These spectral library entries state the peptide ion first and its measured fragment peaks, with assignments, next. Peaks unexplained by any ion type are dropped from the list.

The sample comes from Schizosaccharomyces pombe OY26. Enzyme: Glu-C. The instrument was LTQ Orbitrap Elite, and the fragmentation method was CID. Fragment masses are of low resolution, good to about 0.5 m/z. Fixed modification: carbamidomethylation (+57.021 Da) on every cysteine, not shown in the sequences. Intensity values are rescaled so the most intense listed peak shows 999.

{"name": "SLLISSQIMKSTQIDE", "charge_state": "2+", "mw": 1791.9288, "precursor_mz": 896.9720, "peaks": [[314.26, 136, "b3"], [376.26, 229, "y3"], [427.18, 154, "b4"], [504.35, 118, "y4"], [551.41, 173, "b10++"], [605.48, 83, "y5"], [709.39, 460, "b13++"], [729.35, 160, "b7"], [740.32, 97, "y13++"], [765.84, 999, "b14++"], [820.29, 646, "y7"], [824.40, 492, "b8-H2O"], [842.65, 391, "b8"], [843.85, 76, "b8 isotope"], [951.38, 619, "y8"], [955.41, 214, "b9-H2O"], [973.68, 679, "b9"], [1064.42, 346, "y9"], [1101.66, 482, "b10"], [1188.81, 427, "b11"], [1271.71, 90, "b12-H2O"], [1279.68, 155, "y11"], [1289.62, 345, "b12"], [1366.78, 339, "y12"], [1399.70, 107, "b13-H2O"], [1417.75, 978, "b13"], [1530.91, 119, "b14"]]}
Est. probability: 0.99

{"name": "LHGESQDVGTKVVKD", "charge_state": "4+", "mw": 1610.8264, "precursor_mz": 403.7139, "peaks": [[251.07, 38, "b2"], [262.19, 67, "y2"], [308.15, 27, "b3"], [317.81, 192, "b6-H2O++"], [326.64, 90, "b6++"], [361.19, 29, "y3"], [373.79, 496, "y7++"], [375.37, 159, "b7-H2O++"], [423.30, 283, "y8++"], [437.19, 92, "b4"], [460.24, 26, "y4"], [480.82, 999, "y9++"], [524.28, 36, "b5"], [545.05, 117, "y10++"], [767.23, 27, "b7"]]}
Est. probability: 0.99

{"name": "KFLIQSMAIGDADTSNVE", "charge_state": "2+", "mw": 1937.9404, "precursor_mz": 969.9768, "peaks": [[502.27, 100, "b4"], [699.44, 45, "b6-H2O"], [735.52, 37, "y7"], [848.59, 185, "b7"], [849.74, 53, "b7 isotope"], [887.67, 186, "b17-H2O++"], [890.49, 40, "y9-NH3"], [896.70, 659, "b17++"], [901.56, 53, "b8-H2O"], [902.63, 55, "b8-NH3"], [907.37, 331, "y9"], [908.43, 62, "y9 isotope"], [919.57, 442, "b8"], [920.60, 77, "b8 isotope"], [1014.66, 65, "b9-H2O"], [1015.78, 52, "b9-H2O isotope"], [1020.54, 157, "y10"], [1021.70, 49, "y10 isotope"], [1032.64, 999, "b9"], [1033.63, 361, "b9 isotope"], [1089.65, 146, "b10"], [1091.55, 115, "y11"], [1204.70, 177, "b11"], [1205.86, 122, "b11 isotope"], [1275.87, 158, "b12"], [1277.00, 56, "b12 isotope"], [1309.58, 91, "y13"], [1390.77, 112, "b13"], [1391.84, 87, "b13 isotope"], [1437.83, 84, "y14"], [1491.82, 84, "b14"]]}
Est. probability: 0.99